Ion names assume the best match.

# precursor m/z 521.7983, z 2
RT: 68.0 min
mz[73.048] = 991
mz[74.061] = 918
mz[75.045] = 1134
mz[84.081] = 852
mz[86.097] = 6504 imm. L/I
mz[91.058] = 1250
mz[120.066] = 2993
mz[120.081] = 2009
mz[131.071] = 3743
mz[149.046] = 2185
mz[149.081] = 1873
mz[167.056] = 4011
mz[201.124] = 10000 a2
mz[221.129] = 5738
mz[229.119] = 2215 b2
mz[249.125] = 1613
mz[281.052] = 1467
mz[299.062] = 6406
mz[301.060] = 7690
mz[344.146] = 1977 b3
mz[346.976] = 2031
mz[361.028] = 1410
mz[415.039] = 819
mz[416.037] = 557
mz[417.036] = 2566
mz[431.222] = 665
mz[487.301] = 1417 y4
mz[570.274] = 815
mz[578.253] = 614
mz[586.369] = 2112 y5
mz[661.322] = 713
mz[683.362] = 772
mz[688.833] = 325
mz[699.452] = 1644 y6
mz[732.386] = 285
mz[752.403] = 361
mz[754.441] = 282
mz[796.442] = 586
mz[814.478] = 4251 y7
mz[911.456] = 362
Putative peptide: DIDLVNVVR
Estimated confidence: almost certain
PTMs: none
Molecular formula: C45H79N13O15
Precursor error: +0.2 ppm
Matched intensity: 34%
Protein match: ubiquitinyl hydrolase 1 (PF3D7_1408700, Q8IM09)
Residues: 4561-4569
Organism: Plasmodium falciparum
Neutral mass: 1041.582 Da

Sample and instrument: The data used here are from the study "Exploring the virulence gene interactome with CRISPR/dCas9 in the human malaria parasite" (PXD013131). The sample was prepared from Plasmodium falciparum 3D7. The sample: strain: 3D7. The protease here was trypsin. The mass spectrometer used was Q Exactive HF-X, with HCD as the fragmentation method.